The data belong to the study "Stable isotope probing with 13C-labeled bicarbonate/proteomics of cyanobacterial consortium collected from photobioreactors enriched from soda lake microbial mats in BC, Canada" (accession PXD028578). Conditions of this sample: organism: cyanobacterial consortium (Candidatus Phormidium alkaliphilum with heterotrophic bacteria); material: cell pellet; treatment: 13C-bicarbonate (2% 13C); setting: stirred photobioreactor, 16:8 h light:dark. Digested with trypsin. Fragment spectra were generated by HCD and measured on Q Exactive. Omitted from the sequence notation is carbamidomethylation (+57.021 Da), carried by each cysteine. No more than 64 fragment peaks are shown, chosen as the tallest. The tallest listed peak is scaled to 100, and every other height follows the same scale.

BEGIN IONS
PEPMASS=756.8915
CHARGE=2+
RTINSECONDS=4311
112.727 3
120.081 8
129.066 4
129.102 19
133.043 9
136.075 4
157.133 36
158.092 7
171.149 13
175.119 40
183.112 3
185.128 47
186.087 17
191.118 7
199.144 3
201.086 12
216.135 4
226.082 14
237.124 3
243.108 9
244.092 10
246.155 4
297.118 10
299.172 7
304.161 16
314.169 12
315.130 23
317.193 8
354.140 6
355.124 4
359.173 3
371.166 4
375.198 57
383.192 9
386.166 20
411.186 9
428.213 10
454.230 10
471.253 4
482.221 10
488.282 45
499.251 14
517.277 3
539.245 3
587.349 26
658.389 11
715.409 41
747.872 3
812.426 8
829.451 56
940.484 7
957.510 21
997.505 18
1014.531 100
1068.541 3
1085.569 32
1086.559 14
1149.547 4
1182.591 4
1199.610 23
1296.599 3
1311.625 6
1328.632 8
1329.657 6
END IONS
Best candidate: IAENAGQNGAVIAER (prob. 99%)
Modified residues: none; Theoretical neutral mass: 1511.7692 Da; Mass error: -0.5 ppm; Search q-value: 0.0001; Measured neutral mass: 1511.768 Da
Interpreted peaks:
ion	m/z
y1	175.119
y2	304.161
y3	375.198
y4	488.282
y5	587.349
y6	658.389
y7	715.409
y8	829.451
y9	957.510
y10	1014.531
y11	1085.569
y12	1199.610
b2	185.128
b3	314.169
b4	428.213
b5	499.251
y1-17	158.092
y4-17	471.253
y8-17	812.426
y9-17	940.484
y10-17	997.505
y11-17	1068.541
y12-17	1182.591
y13-17	1311.625
b4-17	411.186
b5-17	482.221
b6-17	539.245
a2	157.133
internal AG	129.066
internal NA	186.087
internal AE	201.086
internal EN-18	226.082
internal QN	243.108
internal EN	244.092
internal AEN-18	297.118
internal AEN	315.130
internal NAGQ	371.166
internal AENA	386.166